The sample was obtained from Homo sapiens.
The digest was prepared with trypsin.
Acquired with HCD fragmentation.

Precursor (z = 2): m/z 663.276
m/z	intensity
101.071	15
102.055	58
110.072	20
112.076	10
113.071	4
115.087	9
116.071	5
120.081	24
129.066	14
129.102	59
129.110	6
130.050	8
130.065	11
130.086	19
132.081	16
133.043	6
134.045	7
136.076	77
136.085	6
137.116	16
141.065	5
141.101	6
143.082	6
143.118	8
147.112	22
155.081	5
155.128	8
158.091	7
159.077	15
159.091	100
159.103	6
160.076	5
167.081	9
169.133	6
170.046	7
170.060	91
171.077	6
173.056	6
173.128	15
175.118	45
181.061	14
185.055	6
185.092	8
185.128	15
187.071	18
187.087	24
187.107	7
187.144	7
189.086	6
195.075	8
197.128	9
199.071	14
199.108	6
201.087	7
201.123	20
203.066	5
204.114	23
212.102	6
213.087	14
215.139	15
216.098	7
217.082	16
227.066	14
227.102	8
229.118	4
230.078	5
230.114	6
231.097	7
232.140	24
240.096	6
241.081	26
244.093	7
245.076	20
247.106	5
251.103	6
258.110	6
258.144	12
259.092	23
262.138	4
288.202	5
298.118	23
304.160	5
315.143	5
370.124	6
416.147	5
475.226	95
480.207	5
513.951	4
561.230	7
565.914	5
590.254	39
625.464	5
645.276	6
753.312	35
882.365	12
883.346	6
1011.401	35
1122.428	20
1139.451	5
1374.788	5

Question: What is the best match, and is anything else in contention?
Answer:
1. WQEEYN[+0.9840]GGEGR | almost certain, 99%

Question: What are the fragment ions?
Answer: {"101.071": "Q immonium", "102.055": "E immonium", "136.076": "Y immonium", "158.091": "y1-NH3", "159.091": "W immonium", "175.118": "y1", "230.078": "internal N[+0.9840]GG", "232.140": "y2", "244.093": "internal GGE", "298.118": "b2-NH3", "315.143": "b2", "475.226": "y5", "561.230": "y10-H2O++", "590.254": "y6", "753.312": "y7", "882.365": "y8", "1011.401": "y9", "1122.428": "y10-NH3", "1139.451": "y10"}